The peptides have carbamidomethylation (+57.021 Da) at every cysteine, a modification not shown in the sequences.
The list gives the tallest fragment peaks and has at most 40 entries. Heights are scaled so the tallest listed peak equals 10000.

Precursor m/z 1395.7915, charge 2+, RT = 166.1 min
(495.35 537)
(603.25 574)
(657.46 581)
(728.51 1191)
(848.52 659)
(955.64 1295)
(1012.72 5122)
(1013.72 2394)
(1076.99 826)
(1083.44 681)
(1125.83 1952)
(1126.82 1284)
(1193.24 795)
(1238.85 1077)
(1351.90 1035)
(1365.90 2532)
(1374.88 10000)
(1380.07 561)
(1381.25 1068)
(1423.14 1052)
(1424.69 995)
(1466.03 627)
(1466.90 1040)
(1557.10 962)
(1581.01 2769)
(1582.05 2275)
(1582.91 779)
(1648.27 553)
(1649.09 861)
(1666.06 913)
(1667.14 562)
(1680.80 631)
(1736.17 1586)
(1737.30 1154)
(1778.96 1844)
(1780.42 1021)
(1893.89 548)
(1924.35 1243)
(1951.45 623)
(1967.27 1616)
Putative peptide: IGVIESLLDK(+43.01)VDNLIIGGGLAYTFVK
Probability correct: 0.20
Could also be: (+43.01)-IGVIESLLDKVDNLIIGGGLAYTFVK - 0.15; another sequence or form - 0.65
Localization is not certain.
Peak assignments, assuming the first:
(495.35 537) (b5-NH3)
(603.25 574) (none)
(657.46 581) (y5)
(728.51 1191) (y6)
(848.52 659) (none)
(955.64 1295) (y9)
(1012.72 5122) (y10)
(1013.72 2394) (y10 iso1)
(1076.99 826) (none)
(1083.44 681) (none)
(1125.83 1952) (y11)
(1126.82 1284) (y11 iso1)
(1193.24 795) (none)
(1238.85 1077) (y12)
(1351.90 1035) (y13)
(1365.90 2532) (none)
(1374.88 10000) (none)
(1380.07 561) (none)
(1381.25 1068) (none)
(1423.14 1052) (none)
(1424.69 995) (none)
(1466.03 627) (y14)
(1466.90 1040) (none)
(1557.10 962) (none)
(1581.01 2769) (y15)
(1582.05 2275) (y15 iso1)
(1582.91 779) (none)
(1648.27 553) (none)
(1649.09 861) (b15-NH3)
(1666.06 913) (b15)
(1667.14 562) (b15 iso1)
(1680.80 631) (none)
(1736.17 1586) (none)
(1737.30 1154) (none)
(1778.96 1844) (none)
(1780.42 1021) (none)
(1893.89 548) (none)
(1924.35 1243) (none)
(1951.45 623) (none)
(1967.27 1616) (none)

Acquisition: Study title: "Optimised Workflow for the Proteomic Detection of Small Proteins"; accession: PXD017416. The sample derives from Bacillus subtilis subsp. subtilis str. 168. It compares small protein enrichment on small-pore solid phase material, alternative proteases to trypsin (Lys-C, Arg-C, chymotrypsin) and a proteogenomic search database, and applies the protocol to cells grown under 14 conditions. The sample: strain: 168 trp+; material: cells; extract: Lys-C digest; method: LTQ Orbitrap Elite, CID. For digestion, trypsin was used. Spectra were acquired by CID fragmentation. Fragment tolerance: 0.5 m/z.